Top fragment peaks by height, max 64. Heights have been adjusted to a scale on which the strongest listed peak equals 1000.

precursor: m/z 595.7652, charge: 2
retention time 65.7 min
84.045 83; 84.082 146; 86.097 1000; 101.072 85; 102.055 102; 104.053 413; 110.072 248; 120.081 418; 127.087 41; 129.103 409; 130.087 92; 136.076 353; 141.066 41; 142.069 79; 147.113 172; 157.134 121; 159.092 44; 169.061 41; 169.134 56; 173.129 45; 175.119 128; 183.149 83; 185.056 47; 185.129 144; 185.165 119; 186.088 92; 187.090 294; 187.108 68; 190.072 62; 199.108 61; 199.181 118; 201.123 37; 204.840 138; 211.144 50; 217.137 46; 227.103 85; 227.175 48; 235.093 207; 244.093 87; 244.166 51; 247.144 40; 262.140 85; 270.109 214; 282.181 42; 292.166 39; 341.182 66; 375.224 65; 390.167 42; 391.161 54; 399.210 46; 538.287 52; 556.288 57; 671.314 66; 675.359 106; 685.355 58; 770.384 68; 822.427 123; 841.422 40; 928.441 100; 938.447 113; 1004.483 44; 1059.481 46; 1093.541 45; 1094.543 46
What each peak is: 147.113 = y1 +K, 262.140 = y2 +D, 375.224 = y3 +L, 538.287 = y4 +Y, 685.355 = y5 +F, 928.441 = y7 +DQ, 1059.481 = y8 +M, 129.103 = y1-H2O, 130.087 = y1-NH3, 235.093 = a2, 244.093 = internal DQ, 391.161 = internal DQF, 84.045 = imm Q-NH3, 84.082 = imm K-NH3, 86.097 = imm L/I, 101.072 = imm Q, 104.053 = imm M, 120.081 = imm F, 136.076 = imm Y
Best candidate: MMDQFYLDK [0.99]
Mods: none | Mass error: +0.9 ppm | Intensity explained: 52% | Bonds covered: 7 of 8 | Observed mass: 1189.516 Da

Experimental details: The proteins underwent trypsin digestion. Instrument of acquisition: Q Exactive.